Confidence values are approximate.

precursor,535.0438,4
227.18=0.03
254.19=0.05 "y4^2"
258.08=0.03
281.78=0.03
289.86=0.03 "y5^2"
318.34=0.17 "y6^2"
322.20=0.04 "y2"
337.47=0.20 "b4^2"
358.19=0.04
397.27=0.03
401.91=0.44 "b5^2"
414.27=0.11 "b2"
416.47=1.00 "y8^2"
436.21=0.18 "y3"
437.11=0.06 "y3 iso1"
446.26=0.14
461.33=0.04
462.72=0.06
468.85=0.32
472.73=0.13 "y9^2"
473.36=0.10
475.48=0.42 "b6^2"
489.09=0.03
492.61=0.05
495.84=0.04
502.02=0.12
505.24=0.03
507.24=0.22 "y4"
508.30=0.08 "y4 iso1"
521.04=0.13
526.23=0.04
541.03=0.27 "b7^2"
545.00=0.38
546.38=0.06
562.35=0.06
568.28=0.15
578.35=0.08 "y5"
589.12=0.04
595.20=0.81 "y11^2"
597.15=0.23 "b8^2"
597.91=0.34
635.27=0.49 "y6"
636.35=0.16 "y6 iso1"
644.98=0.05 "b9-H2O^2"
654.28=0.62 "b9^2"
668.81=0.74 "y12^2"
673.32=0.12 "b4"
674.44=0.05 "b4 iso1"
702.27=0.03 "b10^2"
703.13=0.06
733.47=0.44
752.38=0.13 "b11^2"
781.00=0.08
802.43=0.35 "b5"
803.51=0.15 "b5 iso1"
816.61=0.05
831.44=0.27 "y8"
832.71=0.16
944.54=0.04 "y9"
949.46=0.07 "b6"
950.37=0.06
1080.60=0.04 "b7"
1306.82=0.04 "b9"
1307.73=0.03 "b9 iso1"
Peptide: (tmt)-LAMQEFMILPVGAANFR [confident, 99%]
Molecular formula: C95[13C]4H158N23[15N]O24S2
Theoretical neutral mass: 2136.1427 Da
Precursor mass error: +1.6 ppm
Bond coverage: 13 of 16
Source protein: Alpha-enolase (ENO1, P06733)
Protein positions: 163-179
Measured neutral mass: 2136.146 Da

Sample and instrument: The sample material stems from Homo sapiens. Conditions of this sample: material: cell line lysate. Peptides were generated by digestion with trypsin. The fragmentation method was CID, and the measurements were made on Orbitrap Fusion. Expect fragment mass errors of up to 0.5 m/z.